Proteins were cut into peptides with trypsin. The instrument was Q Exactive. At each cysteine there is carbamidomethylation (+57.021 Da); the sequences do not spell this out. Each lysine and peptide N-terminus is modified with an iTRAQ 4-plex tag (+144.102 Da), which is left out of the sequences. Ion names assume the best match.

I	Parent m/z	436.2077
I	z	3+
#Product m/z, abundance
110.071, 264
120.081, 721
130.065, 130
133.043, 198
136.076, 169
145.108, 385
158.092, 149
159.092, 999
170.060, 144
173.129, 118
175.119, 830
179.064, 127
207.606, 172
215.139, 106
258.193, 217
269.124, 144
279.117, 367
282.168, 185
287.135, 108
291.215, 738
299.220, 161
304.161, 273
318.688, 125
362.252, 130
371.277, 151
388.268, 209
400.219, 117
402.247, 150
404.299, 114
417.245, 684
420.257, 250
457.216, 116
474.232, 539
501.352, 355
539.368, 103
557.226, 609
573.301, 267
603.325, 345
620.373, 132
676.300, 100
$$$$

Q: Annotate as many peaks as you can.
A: 110.071 is imm. H; 120.081 is imm. F; 133.043 is imm. C(cam); 145.108 is whole tag; 158.092 is y1-NH3; 159.092 is imm. W; 175.119 is y1; 279.117 is b3++; 282.168 is b1; 287.135 is y2-NH3; 304.161 is y2; 400.219 is y3-NH3; 417.245 is y3; 557.226 is b3; 603.325 is y4

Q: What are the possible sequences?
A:
1) HCDFWLER	0.99

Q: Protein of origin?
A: Prion-like protein doppel (Prnd, Q9QUG3), residues 147 to 154 (shared; other genes: 2).

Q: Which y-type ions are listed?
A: y1, y2, y3 and y4.

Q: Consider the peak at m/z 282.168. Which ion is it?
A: The ion at m/z 282.168 is b1, corresponding to the first residue (H), charge 1+.